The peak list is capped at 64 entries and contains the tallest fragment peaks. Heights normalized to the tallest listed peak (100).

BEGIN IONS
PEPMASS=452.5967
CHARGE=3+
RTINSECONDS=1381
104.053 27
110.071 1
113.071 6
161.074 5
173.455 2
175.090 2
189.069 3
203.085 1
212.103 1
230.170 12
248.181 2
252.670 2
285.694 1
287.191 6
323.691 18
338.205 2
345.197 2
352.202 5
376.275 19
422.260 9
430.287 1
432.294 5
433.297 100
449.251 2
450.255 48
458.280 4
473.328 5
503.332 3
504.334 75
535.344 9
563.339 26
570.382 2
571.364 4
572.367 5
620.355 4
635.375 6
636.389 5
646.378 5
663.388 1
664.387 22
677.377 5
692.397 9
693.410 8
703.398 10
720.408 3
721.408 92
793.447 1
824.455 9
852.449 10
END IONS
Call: (tmt)-GYLTGMAGK(tmt)
ID confidence: very high
PTMs: a TMT 6/10/11-plex tag on the N-terminus and a TMT 6/10/11-plex tag on K9
Formula: C55[13C]8H104N12[15N]2O16S
Theoretical neutral mass: 1354.7685 Da
Precursor error: -0.1 ppm
Species: Homo sapiens
Observed mass: 1354.768 Da
Residues whose order the peaks leave open: none
Fragment ions:
y1	376.275
y2	433.297
y3	504.334
y3++	252.670
y4	635.375
y5	692.397
y6	793.447
b1	287.191
b2	450.255
b3	563.339
b4	664.387
b5	721.408
b6	852.449
b4-H2O	646.378
b5-H2O	703.398
a2	422.260
a3	535.344
a4	636.389
a5	693.410
a6	824.455
int(GM-CO)	161.074
int(MA-CO)	175.090
int(GM)	189.069
int(MA)	203.085
immonium M	104.053
cleaved tag	230.170

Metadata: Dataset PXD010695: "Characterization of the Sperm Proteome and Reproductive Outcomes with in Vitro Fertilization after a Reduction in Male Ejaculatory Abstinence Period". The biological source of the sample is Homo sapiens. Digestion protease: trypsin. Acquisition details: instrument Orbitrap Fusion, fragmentation HCD.